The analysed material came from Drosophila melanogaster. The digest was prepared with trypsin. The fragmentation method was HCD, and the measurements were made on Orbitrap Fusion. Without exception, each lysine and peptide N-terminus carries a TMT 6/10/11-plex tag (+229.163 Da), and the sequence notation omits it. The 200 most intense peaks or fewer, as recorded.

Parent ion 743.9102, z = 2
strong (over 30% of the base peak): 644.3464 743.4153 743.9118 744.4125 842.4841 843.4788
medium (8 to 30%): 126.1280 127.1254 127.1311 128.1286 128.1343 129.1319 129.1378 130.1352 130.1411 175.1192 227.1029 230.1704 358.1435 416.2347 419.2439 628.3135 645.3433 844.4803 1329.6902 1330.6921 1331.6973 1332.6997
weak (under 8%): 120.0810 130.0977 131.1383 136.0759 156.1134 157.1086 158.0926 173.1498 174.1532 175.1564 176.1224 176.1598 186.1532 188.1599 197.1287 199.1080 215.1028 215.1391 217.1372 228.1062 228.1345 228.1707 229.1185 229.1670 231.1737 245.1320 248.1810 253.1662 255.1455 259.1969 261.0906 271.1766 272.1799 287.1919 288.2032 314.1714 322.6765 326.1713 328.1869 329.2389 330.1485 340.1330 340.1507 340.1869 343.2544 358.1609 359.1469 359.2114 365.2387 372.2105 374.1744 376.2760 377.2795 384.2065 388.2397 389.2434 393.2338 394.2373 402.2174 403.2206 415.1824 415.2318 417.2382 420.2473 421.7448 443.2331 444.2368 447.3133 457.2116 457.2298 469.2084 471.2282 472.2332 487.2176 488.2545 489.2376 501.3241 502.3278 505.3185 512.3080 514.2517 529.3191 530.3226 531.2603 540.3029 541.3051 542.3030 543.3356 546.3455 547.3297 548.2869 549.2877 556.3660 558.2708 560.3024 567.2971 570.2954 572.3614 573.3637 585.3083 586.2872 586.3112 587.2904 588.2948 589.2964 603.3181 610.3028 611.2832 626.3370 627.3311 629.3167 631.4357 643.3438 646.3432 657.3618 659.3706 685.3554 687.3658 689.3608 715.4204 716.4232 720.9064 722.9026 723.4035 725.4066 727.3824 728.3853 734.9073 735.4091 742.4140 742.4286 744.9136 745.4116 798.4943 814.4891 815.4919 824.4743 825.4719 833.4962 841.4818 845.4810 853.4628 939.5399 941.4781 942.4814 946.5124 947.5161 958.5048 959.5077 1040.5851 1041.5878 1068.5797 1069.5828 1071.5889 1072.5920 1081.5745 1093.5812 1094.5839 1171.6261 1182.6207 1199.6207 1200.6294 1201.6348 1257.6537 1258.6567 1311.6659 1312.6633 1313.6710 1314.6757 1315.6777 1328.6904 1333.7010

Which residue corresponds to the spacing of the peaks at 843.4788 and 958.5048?
A residue mass of 115.0269, that of aspartate (D), matches the observed gap of 115.0260.

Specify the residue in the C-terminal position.
Arginine, symbol R.

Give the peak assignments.
ion	m/z
y1	175.1192
y2	288.2032
y3	419.2439
y4	548.2869
y7	843.4788
y8	958.5048
y9	1071.5889
y10	1200.6294
b1	287.1919
b2	416.2347
b3	529.3191
b4	644.3464
b6	842.4841
b7	939.5399
b8	1068.5797
b9	1199.6207
y1-H2O	157.1086
y1-NH3	158.0926
y2-NH3	271.1766
y3-NH3	402.2174
y4-NH3	531.2603
y5-H2O	627.3311
y5-NH3	628.3135
y5-H2O++	314.1714
y6-NH3	727.3824
y8-NH3	941.4781
y10-H2O	1182.6207
b4-H2O	626.3370
b5-H2O	725.4066
b6-H2O	824.4743
a1	259.1969
a2	388.2397
a3	501.3241
a6	814.4891
a8	1040.5851
a9	1171.6261
precursor-H2O++	734.9073
precursor++	743.9118
int VP	197.1287
int PE-CO	199.1080
int DV	215.1028
int ML-CO	217.1372
int PE	227.1029
int ID	229.1185
int ML	245.1320
int EM	261.0906
int VPE	326.1713
int IDV	328.1869
int PEM-H2O	340.1330
int EID-H2O	340.1507
int PEM	358.1435
int EID	358.1609
int EML	374.1744
int VPEM	457.2116
int EIDV	457.2298
int PEML	471.2282
intact tag	230.1704
reporter	126.1280
reporter	127.1254
reporter	127.1311
reporter	128.1286
reporter	128.1343
reporter	129.1319
reporter	129.1378
reporter	130.1352
reporter	130.1411
reporter	131.1383
y1 M+1	176.1224
int PE M+1	228.1062
intact tag M+1	231.1737
y2-NH3 M+1	272.1799
int PEM M+1	359.1469
a2 M+1	389.2434
y3-NH3 M+1	403.2206
b2 M+1	417.2382
y3 M+1	420.2473
int PEML M+1	472.2332
a3 M+1	502.3278
b3 M+1	530.3226
y4 M+1	549.2877
y5-NH3 M+1	629.3167
y6-NH3 M+1	728.3853
precursor-H2O++ M+1	735.4091
precursor++ M+1	744.4125
precursor++ M+2	744.9136
precursor++ M+3	745.4116
a6 M+1	815.4919
b6-H2O M+1	825.4719
y7 M+1	844.4803
y7 M+2	845.4810
y8-NH3 M+1	942.4814
y8 M+1	959.5077
a8 M+1	1041.5878
b8 M+1	1069.5828
y9 M+1	1072.5920
y10 M+1	1201.6348

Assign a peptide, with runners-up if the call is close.
1. GEIDVVPEMLR [confident]

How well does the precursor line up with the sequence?
The theoretical value, m/z 743.9105, yields a relative error of -0.4 ppm.